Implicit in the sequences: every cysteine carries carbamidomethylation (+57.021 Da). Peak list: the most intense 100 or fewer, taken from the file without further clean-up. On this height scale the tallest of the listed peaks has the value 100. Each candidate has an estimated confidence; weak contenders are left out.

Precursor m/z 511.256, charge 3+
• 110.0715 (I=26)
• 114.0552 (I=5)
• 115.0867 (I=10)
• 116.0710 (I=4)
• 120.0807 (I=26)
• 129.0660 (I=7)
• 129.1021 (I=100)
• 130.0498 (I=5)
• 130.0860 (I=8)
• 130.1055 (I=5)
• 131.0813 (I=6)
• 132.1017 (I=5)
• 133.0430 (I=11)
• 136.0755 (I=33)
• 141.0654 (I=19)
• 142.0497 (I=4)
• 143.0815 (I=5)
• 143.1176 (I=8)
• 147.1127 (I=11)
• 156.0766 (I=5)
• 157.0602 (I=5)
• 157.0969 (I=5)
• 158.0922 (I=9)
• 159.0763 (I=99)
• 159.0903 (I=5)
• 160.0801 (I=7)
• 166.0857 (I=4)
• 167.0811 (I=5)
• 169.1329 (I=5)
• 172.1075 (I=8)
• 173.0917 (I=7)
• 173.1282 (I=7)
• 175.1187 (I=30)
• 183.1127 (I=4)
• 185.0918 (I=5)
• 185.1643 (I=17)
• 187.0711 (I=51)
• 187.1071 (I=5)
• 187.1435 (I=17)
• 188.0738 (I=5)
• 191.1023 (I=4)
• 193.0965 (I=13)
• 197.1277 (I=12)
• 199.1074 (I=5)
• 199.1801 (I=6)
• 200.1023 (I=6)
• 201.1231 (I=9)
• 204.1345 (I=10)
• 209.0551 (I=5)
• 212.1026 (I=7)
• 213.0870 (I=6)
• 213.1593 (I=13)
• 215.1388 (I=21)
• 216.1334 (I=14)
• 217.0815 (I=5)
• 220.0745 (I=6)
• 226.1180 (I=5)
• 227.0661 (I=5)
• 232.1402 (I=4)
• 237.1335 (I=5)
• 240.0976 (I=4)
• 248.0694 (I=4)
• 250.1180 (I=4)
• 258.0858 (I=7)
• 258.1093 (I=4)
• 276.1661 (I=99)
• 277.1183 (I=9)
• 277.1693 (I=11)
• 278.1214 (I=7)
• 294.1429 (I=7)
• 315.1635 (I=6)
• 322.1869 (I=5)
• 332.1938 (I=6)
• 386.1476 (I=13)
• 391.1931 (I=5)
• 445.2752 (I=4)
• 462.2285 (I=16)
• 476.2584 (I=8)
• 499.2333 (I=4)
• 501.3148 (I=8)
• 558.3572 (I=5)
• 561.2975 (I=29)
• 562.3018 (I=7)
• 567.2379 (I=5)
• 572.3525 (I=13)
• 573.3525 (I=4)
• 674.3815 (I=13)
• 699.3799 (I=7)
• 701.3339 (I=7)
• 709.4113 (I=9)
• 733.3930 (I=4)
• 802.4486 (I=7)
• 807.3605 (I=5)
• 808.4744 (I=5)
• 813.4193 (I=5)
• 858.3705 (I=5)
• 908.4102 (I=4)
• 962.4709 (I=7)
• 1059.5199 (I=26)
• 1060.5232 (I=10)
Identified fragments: 175.1187 -> y1 | 276.1661 -> y2 | 391.1931 -> y3 | 462.2285 -> y4 | 561.2975 -> y5 | 674.3815 -> y6 | 962.4709 -> y8 | 1059.5199 -> y9 | 187.0711 -> b2 | 258.1093 -> b3 | 858.3705 -> b8 | 158.0922 -> y1-NH3 | 240.0976 -> b3-H2O | 159.0763 -> a2 | 386.1476 -> internal PCQ | 499.2333 -> internal PCQI | 133.0430 -> imm(C(cam)) | 160.0801 -> a2+i | 188.0738 -> b2+i | 277.1693 -> y2+i | 562.3018 -> y5+i | 1060.5232 -> y9+i
First choice: DAASKPCQIVADTR
Confidence in the match: 0.99
Modifications: only the fixed ones
Calculated monoisotopic mass: 1530.7460 Da
Explained intensity: 40%
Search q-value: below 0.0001
Source protein: Elongation factor 2b (eef2b, Q6P3J5)
Residues: 826-839
Organism: Danio rerio
Measured neutral mass: 1530.746 Da
Stretches of unproven order: D1-A2, S4-K5, C7-Q8

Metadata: Organism(s): Danio rerio. Protease: trypsin. Instrument: Q Exactive.